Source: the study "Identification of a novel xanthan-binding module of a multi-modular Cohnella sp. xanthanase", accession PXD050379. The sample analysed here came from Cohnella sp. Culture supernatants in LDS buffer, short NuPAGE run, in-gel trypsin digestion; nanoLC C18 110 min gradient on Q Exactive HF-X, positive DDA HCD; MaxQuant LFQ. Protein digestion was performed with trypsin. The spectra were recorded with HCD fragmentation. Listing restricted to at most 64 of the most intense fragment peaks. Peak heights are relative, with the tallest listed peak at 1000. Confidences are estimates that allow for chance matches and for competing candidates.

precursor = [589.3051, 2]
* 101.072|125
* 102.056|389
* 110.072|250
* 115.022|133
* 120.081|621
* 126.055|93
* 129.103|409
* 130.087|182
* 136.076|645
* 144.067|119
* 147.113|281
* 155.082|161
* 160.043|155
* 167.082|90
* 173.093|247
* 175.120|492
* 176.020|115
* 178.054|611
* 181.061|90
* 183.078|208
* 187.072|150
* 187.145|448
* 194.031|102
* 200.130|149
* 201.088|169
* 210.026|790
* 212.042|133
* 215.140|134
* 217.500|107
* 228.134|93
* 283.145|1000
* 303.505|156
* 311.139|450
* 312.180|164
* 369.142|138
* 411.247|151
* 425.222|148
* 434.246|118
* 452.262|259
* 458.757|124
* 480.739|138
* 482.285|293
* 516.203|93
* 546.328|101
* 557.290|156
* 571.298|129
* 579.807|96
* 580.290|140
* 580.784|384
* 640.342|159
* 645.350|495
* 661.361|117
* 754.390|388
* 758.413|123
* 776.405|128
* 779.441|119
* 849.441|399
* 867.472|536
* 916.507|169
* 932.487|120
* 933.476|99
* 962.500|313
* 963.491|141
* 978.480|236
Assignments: immonium H 110.072, immonium F 120.081, y(1)-H2O+ 129.103, y(1)-NH3+ 130.087, immonium Y 136.076, y(1)+ 147.113, a(2)+ 283.145, b(2)+ 311.139, y(4)+ 452.262, y(6)+ 640.342, y(7)+ 754.390, y(8)+ 867.472
Candidates, best first:
1) FYLNSTPAHK (prob. 0.98)
Modifications: none
Chemical formula: C55H80N14O15
Calculated monoisotopic mass: 1176.5928 Da
Mass error: +2.5 ppm
Bond coverage: 5 of 9
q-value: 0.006
Protein match: 4-deoxy-L-threo-5-hexosulose-uronate ketol-isomerase (kduI, A0ABT6TNP7)
Protein positions: 125-134